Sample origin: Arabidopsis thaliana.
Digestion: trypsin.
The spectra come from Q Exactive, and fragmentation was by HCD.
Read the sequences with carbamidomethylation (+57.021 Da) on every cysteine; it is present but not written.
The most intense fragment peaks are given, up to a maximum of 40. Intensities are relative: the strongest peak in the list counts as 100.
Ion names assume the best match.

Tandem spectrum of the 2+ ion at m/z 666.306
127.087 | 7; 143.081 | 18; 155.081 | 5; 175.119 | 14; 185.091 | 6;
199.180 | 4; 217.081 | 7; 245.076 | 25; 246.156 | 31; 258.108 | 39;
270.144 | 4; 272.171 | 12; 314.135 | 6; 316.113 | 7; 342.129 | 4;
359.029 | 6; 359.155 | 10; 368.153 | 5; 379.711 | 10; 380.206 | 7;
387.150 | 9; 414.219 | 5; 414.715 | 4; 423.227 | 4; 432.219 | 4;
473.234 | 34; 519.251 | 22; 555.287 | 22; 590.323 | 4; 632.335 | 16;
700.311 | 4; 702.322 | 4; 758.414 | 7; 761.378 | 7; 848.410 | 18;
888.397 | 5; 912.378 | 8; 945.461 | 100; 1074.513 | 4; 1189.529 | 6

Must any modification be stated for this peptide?
Negative.

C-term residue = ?
R (arginine).

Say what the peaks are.
b2: 143.081
y1: 175.119
int PS: 185.091
int SE: 217.081
int DE: 245.076
y2: 246.156
b3: 258.108
int EPS: 314.135
int ADE: 316.113
int DEP: 342.129
a4: 359.155
b4: 387.150
y4: 432.219
y9^2: 473.234
y5: 519.251
y6: 632.335
y7: 761.378
y8: 848.410
y9: 945.461
y10: 1074.513
y11: 1189.529

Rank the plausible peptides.
1. AADEPSEISADAR (confidence 0.99)

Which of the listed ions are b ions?
b2, b3 and b4.

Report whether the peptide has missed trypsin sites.
None.